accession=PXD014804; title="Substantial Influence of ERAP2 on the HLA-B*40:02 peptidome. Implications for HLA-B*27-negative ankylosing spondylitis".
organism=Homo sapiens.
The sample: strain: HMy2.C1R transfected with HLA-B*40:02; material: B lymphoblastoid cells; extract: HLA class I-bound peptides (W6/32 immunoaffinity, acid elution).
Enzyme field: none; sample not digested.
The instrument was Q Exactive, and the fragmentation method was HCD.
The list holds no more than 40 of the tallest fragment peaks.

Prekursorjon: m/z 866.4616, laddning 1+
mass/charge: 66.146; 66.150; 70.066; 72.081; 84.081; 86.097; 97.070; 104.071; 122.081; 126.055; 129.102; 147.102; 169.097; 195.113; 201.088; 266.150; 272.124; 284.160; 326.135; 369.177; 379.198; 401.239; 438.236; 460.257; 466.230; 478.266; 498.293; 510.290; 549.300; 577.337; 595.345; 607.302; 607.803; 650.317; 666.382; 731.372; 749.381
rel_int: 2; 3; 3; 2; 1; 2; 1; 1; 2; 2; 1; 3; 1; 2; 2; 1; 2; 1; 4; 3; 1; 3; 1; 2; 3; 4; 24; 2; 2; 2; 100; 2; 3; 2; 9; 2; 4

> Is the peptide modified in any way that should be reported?
No modifications to list.

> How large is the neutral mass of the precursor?
Computed: 865.454 Da. Method: (m/z − 1.00728) × 1.

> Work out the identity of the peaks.
  401.239 y4
  498.293 y5 +P
  595.345 y6 +P
  666.382 y7 +A
  201.088 b2 +AE
  272.124 b3 +A
  369.177 b4 +P
  466.230 b5 +P
  650.317 b7 +PS
  749.381 b8 +V
  577.337 y6-H2O
  731.372 b8-H2O
  438.236 a5
  169.097 internal AP
  195.113 internal PP
  266.150 internal APP
  284.160 internal PSV
  379.198 internal PPPS
  478.266 internal PPPSV
  70.066 immonium P
  72.081 immonium V

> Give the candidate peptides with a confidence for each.
1. AEAPPPSVV - 0.99

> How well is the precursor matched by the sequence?
Referenced to the computed m/z of 866.4618, the error is -0.2 ppm.

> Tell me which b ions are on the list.
b2, b3, b4, b5, b7 and b8.

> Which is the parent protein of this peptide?
Probable ATP-dependent RNA helicase DDX17 (DDX17, Q92841), residues 46 to 54.